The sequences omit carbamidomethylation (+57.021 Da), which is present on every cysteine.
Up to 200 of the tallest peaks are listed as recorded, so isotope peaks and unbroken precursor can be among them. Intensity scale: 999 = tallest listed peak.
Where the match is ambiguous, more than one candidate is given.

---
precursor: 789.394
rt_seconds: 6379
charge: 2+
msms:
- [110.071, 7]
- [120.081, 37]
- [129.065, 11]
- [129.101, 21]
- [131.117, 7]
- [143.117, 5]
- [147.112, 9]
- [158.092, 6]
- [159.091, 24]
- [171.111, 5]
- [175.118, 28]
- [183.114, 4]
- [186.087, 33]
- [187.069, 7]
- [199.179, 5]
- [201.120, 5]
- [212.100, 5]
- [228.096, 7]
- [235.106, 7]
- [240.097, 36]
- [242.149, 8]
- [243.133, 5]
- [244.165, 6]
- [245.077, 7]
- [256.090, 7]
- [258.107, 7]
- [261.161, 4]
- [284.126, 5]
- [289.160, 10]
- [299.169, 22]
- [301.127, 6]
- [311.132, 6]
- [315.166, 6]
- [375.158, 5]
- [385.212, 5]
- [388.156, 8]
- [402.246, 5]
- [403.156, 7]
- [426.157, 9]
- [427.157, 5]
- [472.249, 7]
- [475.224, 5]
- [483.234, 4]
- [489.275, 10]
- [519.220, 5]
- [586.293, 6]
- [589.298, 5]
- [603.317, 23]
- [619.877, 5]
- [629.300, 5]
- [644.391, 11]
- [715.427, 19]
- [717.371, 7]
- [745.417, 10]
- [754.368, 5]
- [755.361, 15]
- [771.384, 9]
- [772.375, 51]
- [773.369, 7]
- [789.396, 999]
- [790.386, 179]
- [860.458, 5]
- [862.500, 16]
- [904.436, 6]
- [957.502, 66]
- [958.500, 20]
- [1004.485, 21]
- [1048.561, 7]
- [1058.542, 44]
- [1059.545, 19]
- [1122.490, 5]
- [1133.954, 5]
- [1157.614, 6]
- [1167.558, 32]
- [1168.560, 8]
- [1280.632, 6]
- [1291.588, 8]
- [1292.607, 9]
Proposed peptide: ADSFVTPDITLNER
Confidence in the match: 99%
Lower-ranked matches: nothing close
PTMs: none | Formula: C68H108N18O25 | Calculated mass: 1576.7733 Da | Matched intensity: 60% | Cleavages seen: 6 of 13 | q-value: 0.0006 | Protein: BCLAF1 and THRAP3 family member 3 (Bclaf3, A2AG58) | Neutral mass: 1576.773 Da
Peaks accounted for: [(120.08, "imm. F"), (158.09, "y1-NH3"), (175.12, "y1"), (187.07, "b2"), (256.09, "b3-H2O"), (403.16, "b4-H2O"), (745.42, "y6"), (789.40, "prec^2"), (957.50, "y8"), (958.50, "y8 isotope"), (1058.54, "y9"), (1059.55, "y9 isotope"), (1157.61, "y10")]

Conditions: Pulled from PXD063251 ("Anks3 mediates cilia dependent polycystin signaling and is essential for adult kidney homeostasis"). Taxon: Mus musculus. Anti-Anks3 immunoprecipitation with Protein G magnetic beads; SDS-PAGE, 75 kDa band excised, in-gel reduction, alkylation and trypsin digestion; nanoACQUITY C18 nanoLC, Orbitrap HCD MS/MS, label-free quantitation, triplicate injections. Digestion: trypsin. Measured on Q Exactive Plus.